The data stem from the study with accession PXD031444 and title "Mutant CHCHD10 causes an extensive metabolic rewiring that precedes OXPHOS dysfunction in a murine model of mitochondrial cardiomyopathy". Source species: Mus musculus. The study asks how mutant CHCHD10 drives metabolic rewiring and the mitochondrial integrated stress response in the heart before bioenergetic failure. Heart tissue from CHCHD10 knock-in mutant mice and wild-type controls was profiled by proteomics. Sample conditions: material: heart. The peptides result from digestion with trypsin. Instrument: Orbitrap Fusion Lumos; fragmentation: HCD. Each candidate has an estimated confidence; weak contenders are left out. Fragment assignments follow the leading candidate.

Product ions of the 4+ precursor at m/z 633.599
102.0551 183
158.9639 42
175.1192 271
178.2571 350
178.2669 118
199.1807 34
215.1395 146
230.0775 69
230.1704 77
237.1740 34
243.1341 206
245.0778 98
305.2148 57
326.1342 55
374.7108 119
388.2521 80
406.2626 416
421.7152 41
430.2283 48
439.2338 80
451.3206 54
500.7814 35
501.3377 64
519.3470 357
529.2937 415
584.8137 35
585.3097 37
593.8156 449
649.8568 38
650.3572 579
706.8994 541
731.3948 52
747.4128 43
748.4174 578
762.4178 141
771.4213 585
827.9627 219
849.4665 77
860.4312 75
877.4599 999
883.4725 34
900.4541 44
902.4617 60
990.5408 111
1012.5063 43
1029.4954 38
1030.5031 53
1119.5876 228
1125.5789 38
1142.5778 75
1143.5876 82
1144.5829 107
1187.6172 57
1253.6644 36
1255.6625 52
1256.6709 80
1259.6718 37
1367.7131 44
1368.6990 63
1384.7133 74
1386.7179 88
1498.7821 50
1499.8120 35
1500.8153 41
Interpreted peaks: imm E = 102.06, y1 = 175.12, EL-CO internal = 215.14, ND internal = 230.08, EL internal = 243.13, DE internal = 245.08, intact tag = 305.21, b1 = 406.26, y5^2+ = 500.78, b2-H2O = 501.34, b2 = 519.35, y6^2+ = 529.29, y7-H2O^2+ = 584.81, y7^2+ = 593.82, y8^2+ = 650.36, y9^2+ = 706.90, b4-NH3 = 731.39, b4 = 748.42, y10-H2O^2+ = 762.42, y10^2+ = 771.42, y11^2+ = 827.96, a5 = 849.47, b5-NH3 = 860.43, b5 = 877.46, y12-H2O^2+ = 883.47, b6 = 990.54, b7 = 1119.59
Best match: (+304.21)-TLNDELEIIEGMK(+304.21)FDR - almost certain
PTMs: a TMTpro tag on the N-terminus and a TMTpro tag on K13 | Cleavages seen: 11 of 15 | Order not fixed by the main ion series: N3-D4, M12-D15